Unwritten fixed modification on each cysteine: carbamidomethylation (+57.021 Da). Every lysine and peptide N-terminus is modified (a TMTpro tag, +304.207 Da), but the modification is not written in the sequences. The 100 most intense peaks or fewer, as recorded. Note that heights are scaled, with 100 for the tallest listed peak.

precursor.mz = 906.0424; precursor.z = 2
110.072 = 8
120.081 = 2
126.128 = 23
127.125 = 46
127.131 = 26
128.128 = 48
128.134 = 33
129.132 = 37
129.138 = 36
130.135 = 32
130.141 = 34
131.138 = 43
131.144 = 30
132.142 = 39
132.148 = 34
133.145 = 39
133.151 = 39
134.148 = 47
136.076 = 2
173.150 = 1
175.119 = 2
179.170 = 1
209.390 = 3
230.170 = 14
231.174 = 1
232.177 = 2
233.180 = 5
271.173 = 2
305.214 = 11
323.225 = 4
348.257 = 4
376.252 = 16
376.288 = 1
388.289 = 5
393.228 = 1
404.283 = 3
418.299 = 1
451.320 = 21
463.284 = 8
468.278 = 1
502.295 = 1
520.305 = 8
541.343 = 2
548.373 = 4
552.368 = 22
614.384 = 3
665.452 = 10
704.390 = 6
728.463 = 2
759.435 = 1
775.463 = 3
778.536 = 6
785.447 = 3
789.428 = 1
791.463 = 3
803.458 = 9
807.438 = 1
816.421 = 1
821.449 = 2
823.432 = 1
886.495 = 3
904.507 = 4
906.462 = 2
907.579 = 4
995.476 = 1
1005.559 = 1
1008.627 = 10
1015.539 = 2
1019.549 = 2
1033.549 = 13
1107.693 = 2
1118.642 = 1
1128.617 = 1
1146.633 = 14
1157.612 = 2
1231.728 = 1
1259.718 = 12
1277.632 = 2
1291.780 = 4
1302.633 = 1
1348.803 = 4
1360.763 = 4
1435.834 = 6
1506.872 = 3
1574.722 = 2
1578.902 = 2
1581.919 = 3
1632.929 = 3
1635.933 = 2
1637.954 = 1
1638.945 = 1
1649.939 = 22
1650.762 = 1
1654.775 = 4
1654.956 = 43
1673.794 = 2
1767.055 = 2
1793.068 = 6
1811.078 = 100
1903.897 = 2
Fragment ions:
126.13 → tag reporter
127.13 → tag reporter
127.13 → tag reporter
128.13 → tag reporter
128.13 → tag reporter
129.13 → tag reporter
129.14 → tag reporter
130.14 → tag reporter
130.14 → tag reporter
131.14 → tag reporter
131.14 → tag reporter
132.14 → tag reporter
132.15 → tag reporter
133.15 → tag reporter
133.15 → tag reporter
134.15 → tag reporter
305.21 → whole tag
348.26 → a1
376.25 → b1
451.32 → y1
463.28 → b2
502.30 → b3-H2O
520.31 → b3
552.37 → y2
665.45 → y3
704.39 → b5
775.46 → a6
778.54 → y4
785.45 → b6-H2O
803.46 → b6
886.50 → b7-H2O
1005.56 → a8
1008.63 → y6
1015.54 → b8-H2O
1033.55 → b8
1107.69 → y7
1118.64 → a9
1128.62 → b9-H2O
1146.63 → b9
1231.73 → a10
1259.72 → b10
1291.78 → y9
1348.80 → y10
1360.76 → b11
1435.83 → y11
1811.08 → prec
Best candidate: ASGPSVTELLTK [60%] or ASGPSVTELITK [40%]

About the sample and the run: Species of origin: Python bivittatus. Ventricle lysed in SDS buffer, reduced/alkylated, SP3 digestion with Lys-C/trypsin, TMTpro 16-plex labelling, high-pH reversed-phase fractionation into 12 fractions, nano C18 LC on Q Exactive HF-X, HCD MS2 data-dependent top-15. Experimental condition: material: heart ventricle tissue; mixed: pooled feeding timepoints (TMT multiplex). Proteins were proteolysed with trypsin. Instrument of acquisition: Q Exactive HF-X. These are deconvoluted peaks, so an ion of higher charge, the precursor included, can appear at its 1+ m/z.